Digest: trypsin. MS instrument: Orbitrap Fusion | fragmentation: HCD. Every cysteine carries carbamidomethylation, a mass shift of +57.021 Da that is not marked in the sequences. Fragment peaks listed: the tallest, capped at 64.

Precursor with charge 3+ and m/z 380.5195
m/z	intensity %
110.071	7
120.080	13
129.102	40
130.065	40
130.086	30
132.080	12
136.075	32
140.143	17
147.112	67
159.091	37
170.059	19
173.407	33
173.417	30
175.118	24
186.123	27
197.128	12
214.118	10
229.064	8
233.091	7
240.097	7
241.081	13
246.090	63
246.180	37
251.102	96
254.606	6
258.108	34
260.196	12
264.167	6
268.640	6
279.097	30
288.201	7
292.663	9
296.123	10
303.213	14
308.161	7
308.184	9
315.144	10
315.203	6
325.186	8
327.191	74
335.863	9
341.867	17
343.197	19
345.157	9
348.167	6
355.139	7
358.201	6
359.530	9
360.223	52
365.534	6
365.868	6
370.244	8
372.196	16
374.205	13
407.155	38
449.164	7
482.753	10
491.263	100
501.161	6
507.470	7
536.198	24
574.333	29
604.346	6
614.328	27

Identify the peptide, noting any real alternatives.
* DYQELMNVK (firm, 99%)

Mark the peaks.
129.102	y1-H2O
130.086	y1-NH3
136.075	imm(Y)
147.112	y1
246.180	y2
251.102	a2
279.097	b2
343.197	y3-NH3
345.157	MNV internal
360.223	y3
407.155	b3
491.263	y4
536.198	b4
604.346	y5

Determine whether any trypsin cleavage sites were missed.
There are none.

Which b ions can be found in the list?
b2, b3 and b4.